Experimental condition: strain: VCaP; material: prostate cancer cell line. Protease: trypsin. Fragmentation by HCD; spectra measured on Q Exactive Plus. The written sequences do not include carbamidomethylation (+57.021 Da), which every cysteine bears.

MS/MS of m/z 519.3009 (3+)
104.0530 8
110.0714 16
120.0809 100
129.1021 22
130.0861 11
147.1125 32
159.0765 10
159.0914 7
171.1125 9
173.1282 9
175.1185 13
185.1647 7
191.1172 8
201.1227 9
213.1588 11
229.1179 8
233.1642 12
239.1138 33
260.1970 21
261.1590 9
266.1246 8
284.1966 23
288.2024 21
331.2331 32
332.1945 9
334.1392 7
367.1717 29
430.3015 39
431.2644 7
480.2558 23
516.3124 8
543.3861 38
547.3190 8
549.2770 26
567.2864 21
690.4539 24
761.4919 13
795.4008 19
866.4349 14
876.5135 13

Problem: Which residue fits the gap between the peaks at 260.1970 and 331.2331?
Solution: The residue matching the gap of 71.0361 is alanine (A), residue mass 71.0371.

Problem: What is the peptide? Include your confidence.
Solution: THQLSLDAFLVALK, firm, 99%

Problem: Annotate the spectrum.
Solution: [(120.0809, "immonium F"), (430.3015, "y4"), (543.3861, "y5"), (239.1138, "b2"), (331.2331, "y3"), (147.1125, "y1"), (367.1717, "b3"), (549.2770, "b5-H2O"), (690.4539, "y6"), (284.1966, "int(LVA)"), (480.2558, "b4"), (129.1021, "y1-H2O"), (567.2864, "b5"), (260.1970, "y2"), (795.4008, "b7"), (110.0714, "immonium H"), (866.4349, "b8"), (876.5135, "y8"), (761.4919, "y7"), (233.1642, "int(FL-CO)"), (130.0861, "y1-NH3"), (213.1588, "int(LV)"), (173.1282, "int(LS-CO)"), (171.1125, "int(VA)"), (261.1590, "int(FL)"), (201.1227, "int(LS)"), (332.1945, "int(AFL)"), (266.1246, "int(HQ)"), (229.1179, "int(LD)"), (185.1647, "int(LV-CO)"), (431.2644, "int(AFLV)"), (334.1392, "int(DAF)")]